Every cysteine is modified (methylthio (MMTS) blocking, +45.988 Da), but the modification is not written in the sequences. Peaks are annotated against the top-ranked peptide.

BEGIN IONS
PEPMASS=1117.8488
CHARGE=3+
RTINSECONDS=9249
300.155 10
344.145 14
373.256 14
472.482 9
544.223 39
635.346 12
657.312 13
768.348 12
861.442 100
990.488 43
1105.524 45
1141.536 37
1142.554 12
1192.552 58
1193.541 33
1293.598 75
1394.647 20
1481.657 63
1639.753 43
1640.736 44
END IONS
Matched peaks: y3 (373.26); y5 (635.35); y7 (861.44); y8 (990.49); y9 (1105.52); y10 (1192.55); y11 (1293.60); y12 (1394.65); y13 (1481.66); y15 (1639.75); b3 (300.16); b5 (544.22); b6 (657.31); b10 (1141.54); b7-H2O (768.35)
Matches:
1. DAIDEIEQNLGGQDTISASTTSDEPEFDVVR | 0.90
Chemical formula: C139H219N37O59
Error: -0.8 ppm
Backbone bonds with an ion: 14 of 30
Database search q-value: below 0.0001
Species: Saccharomyces cerevisiae
Residues whose order the peaks leave open: D1-I3, D4-E5, E7-L10, G11-I16, S17-A18, P25-E26, F27-D28, V29-R31

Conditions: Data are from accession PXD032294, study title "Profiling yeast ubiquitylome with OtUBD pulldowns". The sample was sourced from Saccharomyces cerevisiae. Conditions of this sample: material: whole cell lysate, affinity pulldown eluate; medium: YPD; time: mid-exponential phase. The proteins were cleaved with trypsin. Measured on Q Exactive.